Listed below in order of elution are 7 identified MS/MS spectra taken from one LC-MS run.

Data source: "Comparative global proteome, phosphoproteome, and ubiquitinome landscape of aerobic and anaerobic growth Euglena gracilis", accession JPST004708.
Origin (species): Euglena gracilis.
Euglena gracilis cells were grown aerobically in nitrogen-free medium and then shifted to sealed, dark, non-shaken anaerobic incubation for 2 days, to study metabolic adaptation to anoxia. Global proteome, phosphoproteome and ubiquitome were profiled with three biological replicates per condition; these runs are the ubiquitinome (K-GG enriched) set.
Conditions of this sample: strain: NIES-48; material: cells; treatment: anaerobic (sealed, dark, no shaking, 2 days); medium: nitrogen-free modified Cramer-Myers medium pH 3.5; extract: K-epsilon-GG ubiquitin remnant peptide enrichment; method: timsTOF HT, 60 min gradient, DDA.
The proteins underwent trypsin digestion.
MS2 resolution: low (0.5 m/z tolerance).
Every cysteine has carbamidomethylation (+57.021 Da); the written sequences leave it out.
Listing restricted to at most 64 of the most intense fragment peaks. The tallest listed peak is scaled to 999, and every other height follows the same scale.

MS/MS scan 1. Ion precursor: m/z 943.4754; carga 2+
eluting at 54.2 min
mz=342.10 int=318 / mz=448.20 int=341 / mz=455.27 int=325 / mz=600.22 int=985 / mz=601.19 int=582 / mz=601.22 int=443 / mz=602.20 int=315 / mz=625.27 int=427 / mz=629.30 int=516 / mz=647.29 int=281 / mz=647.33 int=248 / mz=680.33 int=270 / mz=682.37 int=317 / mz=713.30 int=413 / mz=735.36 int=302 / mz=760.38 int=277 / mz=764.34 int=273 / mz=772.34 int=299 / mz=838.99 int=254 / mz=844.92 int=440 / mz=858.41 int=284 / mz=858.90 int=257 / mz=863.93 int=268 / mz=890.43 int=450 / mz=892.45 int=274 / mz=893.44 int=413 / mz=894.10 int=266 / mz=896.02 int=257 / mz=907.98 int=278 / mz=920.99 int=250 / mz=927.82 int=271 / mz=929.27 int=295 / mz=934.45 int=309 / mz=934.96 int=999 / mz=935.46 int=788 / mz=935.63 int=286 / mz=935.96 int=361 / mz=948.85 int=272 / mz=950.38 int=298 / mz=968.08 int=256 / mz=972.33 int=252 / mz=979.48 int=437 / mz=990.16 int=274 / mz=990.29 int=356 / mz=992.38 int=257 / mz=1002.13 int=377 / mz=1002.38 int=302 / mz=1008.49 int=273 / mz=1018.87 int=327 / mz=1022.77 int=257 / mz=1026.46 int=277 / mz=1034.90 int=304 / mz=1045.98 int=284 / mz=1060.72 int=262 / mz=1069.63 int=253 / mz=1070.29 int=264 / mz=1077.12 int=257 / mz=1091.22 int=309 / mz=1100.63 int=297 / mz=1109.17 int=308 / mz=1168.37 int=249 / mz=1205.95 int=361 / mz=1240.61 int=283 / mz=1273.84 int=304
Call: QALGLYNFSPSFIWDK, probability 90%
Calculated monoisotopic mass: 1884.9410 Da | Protein match: malate synthase (MS-ICL, Q8LPA6)
Matched peaks: y3 at 448.20, b6-NH3 at 629.30, b7 at 760.38, y7 at 892.45, p-H2O++ at 934.45, y8 at 979.48, y10 at 1240.61

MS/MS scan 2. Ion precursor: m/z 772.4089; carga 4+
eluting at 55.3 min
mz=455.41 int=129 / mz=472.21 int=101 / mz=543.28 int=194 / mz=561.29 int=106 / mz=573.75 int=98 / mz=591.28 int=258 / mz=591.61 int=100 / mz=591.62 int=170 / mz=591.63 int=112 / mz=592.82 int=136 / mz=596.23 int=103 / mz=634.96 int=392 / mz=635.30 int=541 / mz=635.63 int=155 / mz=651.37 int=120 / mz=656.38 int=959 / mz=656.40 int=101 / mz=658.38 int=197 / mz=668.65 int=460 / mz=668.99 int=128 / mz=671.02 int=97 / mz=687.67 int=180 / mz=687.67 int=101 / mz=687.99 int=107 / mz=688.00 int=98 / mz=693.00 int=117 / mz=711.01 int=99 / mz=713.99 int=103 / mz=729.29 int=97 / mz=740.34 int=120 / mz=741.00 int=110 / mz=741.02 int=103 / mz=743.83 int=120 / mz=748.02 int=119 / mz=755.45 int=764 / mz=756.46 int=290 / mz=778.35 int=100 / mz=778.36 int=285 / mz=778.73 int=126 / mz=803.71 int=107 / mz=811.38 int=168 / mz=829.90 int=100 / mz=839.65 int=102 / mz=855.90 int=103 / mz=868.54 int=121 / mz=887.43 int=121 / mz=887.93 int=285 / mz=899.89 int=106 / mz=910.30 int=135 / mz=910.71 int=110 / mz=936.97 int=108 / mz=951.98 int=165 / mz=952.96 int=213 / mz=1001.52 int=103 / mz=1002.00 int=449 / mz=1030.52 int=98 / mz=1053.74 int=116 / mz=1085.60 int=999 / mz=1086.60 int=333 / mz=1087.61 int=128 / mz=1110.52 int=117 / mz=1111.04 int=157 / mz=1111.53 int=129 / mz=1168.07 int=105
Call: MRVAEVFHGRLAMLCMVGCIVPELLGK, probability 90%
Calculated monoisotopic mass: 3085.5884 Da
Matched peaks: b16+++ at 635.30, y6 at 656.38, y12++ or a6 at 658.38, y7 at 755.45, y7 M+1 at 756.46, y8 at 868.54, b16++ at 951.98, b17++ at 1002.00, y10 at 1085.60, y10 M+1 at 1086.60

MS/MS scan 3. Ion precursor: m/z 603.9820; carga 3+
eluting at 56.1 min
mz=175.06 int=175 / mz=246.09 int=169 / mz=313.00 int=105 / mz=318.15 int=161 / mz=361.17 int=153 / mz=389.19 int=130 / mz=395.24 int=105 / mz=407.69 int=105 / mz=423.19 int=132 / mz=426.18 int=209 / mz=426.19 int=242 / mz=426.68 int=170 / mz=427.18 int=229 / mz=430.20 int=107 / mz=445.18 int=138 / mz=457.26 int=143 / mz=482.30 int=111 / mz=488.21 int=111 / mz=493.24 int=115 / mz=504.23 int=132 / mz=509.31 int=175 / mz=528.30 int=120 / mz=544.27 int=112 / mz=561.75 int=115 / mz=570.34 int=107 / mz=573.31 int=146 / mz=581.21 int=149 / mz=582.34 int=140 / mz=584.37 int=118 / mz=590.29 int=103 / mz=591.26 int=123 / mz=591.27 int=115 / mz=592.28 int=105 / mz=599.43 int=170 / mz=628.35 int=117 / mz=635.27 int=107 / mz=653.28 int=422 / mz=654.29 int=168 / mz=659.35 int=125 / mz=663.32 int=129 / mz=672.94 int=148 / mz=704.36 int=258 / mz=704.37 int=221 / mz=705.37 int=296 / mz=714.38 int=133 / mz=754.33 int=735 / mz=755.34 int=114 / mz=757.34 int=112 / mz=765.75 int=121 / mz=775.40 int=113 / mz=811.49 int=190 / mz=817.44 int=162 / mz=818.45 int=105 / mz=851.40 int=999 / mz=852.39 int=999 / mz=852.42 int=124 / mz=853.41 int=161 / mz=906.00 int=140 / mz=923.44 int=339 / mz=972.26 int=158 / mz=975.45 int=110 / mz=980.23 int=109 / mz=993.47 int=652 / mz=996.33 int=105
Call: LGFIAMAIAAPTEYWR, probability 99%
Calculated monoisotopic mass: 1808.9284 Da
Matched peaks: y1 at 175.06, b3 at 318.15, y2 at 361.17, y6++ at 426.19, y4 at 653.28, y4 M+1 at 654.29, b7 at 704.36, y5 at 754.33, y5 M+1 at 755.34, b8 at 817.44, y6 at 851.40, y8 at 993.47

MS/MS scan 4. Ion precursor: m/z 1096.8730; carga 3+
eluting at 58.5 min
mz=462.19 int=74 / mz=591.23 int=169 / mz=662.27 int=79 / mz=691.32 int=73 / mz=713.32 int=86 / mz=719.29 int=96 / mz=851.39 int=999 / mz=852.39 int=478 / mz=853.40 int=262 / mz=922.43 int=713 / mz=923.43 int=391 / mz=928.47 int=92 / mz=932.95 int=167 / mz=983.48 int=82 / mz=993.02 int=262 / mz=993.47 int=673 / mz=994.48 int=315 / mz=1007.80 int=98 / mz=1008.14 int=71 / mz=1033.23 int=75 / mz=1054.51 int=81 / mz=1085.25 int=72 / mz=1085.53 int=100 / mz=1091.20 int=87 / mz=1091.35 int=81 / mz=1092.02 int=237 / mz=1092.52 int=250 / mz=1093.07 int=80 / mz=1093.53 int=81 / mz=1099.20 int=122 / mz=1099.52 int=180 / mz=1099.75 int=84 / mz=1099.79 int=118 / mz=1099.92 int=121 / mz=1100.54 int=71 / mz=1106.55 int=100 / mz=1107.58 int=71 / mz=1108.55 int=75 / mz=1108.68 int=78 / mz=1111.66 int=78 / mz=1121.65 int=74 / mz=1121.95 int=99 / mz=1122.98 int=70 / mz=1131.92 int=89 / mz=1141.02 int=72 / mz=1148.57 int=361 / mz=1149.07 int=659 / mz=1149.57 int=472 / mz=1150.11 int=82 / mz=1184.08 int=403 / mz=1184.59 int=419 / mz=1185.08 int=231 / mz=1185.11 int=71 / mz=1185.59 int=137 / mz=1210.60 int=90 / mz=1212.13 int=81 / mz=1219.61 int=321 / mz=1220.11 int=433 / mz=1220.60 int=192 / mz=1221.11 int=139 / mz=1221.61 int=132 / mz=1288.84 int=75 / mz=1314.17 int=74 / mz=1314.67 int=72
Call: GAWFEAGDSVDGLKLGFITM(ox)AIAAPTEYWR, probability 90%
Calculated monoisotopic mass: 3287.5961 Da
Matched peaks: b4 at 462.19, b5 at 591.23, b6 at 662.27, a7 at 691.32, b7 at 719.29, y6 at 851.39, y6 M+1 at 852.39, y7 at 922.43, y7 M+1 at 923.43, y16++ at 928.47, b18++ at 932.95, b19++ or y17-H2O++ at 983.48, y17++ at 993.02, y8 at 993.47, y8 M+1 at 994.48, y28+++ at 1054.51, p-H2O+++ at 1091.20, b21++ at 1092.52, y9 at 1106.55, y9 M+1 at 1107.58, b22++ at 1149.07, b23++ at 1184.08, b24-H2O++ at 1210.60, b24++ at 1219.61, y24++ at 1314.17

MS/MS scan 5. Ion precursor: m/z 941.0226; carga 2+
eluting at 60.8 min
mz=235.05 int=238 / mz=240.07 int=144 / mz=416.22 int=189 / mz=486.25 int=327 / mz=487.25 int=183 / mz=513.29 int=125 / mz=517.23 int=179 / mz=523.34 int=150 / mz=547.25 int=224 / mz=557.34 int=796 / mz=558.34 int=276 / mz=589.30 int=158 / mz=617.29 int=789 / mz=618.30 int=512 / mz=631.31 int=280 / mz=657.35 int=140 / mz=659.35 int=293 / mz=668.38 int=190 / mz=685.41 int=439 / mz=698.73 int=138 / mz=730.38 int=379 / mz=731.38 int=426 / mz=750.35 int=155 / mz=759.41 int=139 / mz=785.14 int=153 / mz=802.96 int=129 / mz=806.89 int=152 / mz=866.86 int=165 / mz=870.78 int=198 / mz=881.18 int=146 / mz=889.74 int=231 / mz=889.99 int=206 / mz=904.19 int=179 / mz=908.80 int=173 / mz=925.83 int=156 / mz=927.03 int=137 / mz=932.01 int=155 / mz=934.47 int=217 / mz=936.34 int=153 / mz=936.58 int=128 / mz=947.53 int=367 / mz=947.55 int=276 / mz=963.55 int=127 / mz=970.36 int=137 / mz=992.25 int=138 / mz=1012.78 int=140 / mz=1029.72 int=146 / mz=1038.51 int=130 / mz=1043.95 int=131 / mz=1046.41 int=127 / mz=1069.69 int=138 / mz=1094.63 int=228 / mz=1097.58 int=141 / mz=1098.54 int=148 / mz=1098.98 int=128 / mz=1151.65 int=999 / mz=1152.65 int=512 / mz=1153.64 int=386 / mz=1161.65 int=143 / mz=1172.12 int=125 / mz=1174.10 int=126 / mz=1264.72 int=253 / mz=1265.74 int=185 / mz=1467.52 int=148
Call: LAMVAMLGFYVQPLVTK, probability 99%
Calculated monoisotopic mass: 1880.0304 Da
Matched peaks: b5 at 486.25, y5 at 557.34, y5 M+1 at 558.34, a6 at 589.30, b6 at 617.29, y6-NH3 at 668.38, y6 at 685.41, b7 at 730.38, a8 at 759.41, p-H2O++ at 932.01, b9 at 934.47, y8 at 947.53, y9 at 1094.63, b10 at 1097.58, y10 at 1151.65, y10 M+1 at 1152.65, y11 at 1264.72, y11 M+1 at 1265.74

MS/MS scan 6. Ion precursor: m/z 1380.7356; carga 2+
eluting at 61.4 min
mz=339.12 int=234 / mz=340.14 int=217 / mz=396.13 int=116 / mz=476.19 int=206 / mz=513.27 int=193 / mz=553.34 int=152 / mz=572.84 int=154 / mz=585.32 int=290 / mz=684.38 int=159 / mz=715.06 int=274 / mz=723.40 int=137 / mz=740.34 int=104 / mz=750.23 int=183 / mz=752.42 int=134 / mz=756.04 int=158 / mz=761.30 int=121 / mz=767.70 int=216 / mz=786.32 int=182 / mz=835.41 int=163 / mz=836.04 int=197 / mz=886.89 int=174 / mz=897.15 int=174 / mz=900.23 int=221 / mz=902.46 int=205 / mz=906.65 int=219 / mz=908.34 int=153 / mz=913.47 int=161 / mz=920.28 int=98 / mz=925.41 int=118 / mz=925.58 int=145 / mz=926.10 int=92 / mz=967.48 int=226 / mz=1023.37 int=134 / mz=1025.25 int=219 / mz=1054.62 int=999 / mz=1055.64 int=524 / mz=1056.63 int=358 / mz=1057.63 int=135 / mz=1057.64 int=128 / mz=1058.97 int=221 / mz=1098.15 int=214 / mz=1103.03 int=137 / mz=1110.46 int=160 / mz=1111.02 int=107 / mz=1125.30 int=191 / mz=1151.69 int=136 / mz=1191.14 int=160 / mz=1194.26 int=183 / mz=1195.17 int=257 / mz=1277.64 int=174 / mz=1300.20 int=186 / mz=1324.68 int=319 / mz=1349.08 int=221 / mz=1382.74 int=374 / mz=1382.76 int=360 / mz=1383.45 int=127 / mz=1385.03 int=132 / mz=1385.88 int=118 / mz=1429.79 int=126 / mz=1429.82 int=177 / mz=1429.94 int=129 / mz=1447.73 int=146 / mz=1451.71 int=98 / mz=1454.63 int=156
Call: LAMLGVVGSLIPELQGQGAWYTLSEK, probability 90%
Calculated monoisotopic mass: 2759.4568 Da
Matched peaks: y4 at 476.19, b6 at 585.32, b7 at 684.38, b8-H2O or y6-NH3 at 723.40, y6 at 740.34, y7-H2O at 908.34, a10 at 913.47, b11 or y9 at 1054.62, b12 at 1151.69, y25++ at 1324.68

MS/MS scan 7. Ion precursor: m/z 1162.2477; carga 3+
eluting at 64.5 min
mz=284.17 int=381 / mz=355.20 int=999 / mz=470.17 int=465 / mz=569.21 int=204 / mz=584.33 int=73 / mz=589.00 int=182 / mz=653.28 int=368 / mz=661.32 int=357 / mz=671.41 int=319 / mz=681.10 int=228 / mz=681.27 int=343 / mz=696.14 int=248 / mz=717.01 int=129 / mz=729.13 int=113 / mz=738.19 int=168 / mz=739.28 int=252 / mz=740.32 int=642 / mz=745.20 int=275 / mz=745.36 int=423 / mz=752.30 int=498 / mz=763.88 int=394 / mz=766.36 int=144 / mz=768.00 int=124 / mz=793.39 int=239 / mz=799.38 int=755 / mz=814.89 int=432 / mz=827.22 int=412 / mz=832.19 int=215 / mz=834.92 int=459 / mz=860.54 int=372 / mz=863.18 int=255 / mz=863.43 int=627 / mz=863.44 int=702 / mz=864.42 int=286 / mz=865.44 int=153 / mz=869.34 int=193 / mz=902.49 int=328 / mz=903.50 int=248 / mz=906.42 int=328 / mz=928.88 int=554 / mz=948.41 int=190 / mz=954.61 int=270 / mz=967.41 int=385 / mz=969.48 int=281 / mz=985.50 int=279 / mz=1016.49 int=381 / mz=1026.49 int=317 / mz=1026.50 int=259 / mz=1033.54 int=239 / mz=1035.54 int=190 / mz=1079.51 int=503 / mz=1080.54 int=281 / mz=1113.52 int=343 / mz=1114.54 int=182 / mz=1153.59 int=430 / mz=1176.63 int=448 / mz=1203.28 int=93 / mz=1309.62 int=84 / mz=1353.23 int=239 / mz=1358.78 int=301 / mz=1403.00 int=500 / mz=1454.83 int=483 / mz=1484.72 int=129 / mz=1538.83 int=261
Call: (pyro)-QFGPGPNGEVIGFTELALIGMLFSYPLEYWR, probability 90%
Calculated monoisotopic mass: 3483.7213 Da
Matched peaks: b5 at 470.17, y4 at 653.28, b7 at 681.27, b8 at 738.19, y5 at 766.36, y6 at 863.44, y6 M+1 at 864.42, b18++ at 906.42, b10-H2O at 948.41, y7 at 1026.49, b11 at 1079.51, b11 M+1 at 1080.54, y8 at 1113.52, y8 M+1 at 1114.54, y22++ at 1309.62, y24++ at 1403.00